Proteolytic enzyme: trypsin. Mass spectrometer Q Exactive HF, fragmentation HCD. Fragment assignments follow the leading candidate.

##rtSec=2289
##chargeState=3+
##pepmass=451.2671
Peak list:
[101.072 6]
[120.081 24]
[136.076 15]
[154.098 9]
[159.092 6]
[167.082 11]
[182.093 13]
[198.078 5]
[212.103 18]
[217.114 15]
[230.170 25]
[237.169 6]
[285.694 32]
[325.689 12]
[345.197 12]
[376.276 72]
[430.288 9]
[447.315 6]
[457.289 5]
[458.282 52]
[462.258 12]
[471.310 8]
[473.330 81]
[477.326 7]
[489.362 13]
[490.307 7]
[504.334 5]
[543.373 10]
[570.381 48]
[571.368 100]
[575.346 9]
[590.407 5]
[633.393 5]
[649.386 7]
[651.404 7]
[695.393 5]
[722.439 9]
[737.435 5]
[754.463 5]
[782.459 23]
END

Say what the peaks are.
376.276 -> y1 +K(+229.16), 489.362 -> y2 +L, 649.386 -> y3 +C(+57.02), 462.258 -> b2 +(+229.16)-TM, 575.346 -> b3 +L, 101.072 -> imm. Q, 230.170 -> tag ion

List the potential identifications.
* (+229.16)-TMLQC(+57.02)LK(+229.16), 0.95

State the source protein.
Golgi apparatus protein 1 (Glg1, Q62638), residues 891 to 897.

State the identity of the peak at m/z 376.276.
Peak at m/z 376.276, assigned y1: the last residue (K), charge 1+.